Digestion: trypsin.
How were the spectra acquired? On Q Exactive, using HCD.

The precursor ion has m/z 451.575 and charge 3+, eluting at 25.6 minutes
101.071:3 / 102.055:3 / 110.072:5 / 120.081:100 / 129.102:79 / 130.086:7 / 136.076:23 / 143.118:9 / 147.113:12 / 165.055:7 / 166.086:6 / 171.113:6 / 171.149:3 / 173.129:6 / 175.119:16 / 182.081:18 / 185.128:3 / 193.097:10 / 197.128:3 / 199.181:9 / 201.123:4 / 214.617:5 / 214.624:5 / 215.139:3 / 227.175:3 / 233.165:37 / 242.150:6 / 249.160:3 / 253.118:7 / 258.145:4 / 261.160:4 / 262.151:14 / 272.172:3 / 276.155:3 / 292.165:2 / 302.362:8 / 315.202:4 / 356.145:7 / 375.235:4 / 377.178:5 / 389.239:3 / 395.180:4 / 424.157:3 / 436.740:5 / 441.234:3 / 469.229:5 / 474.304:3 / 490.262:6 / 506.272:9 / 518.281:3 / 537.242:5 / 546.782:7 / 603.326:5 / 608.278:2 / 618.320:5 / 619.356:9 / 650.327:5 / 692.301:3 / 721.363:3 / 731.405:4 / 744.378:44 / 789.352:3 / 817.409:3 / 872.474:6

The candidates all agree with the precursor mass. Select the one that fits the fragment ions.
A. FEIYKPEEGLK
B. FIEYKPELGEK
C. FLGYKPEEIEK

Select C (FLGYKPEEIEK). b and y ion matches: 2 for A, 5 for B and 10 for C.

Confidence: 0.99
Explained peaks:
- y1 +K, 147.113
- y2 +E, 276.155
- y3 +I, 389.239
- y4 +E, 518.281
- y6 +PE, 744.378
- y7 +K, 872.474
- y7^2, 436.740
- y9^2 +GY, 546.782
- y10^2 +L, 603.326
- b2 +FL, 261.160
- y1-H2O, 129.102
- y1-NH3, 130.086
- y2-H2O, 258.145
- a2, 233.165
- int LG-CO, 143.118
- int LG, 171.113
- int YK, 292.165
- int PEE, 356.145
- int PEEI, 469.229
- imm(E), 102.055
- imm(F), 120.081
- imm(Y), 136.076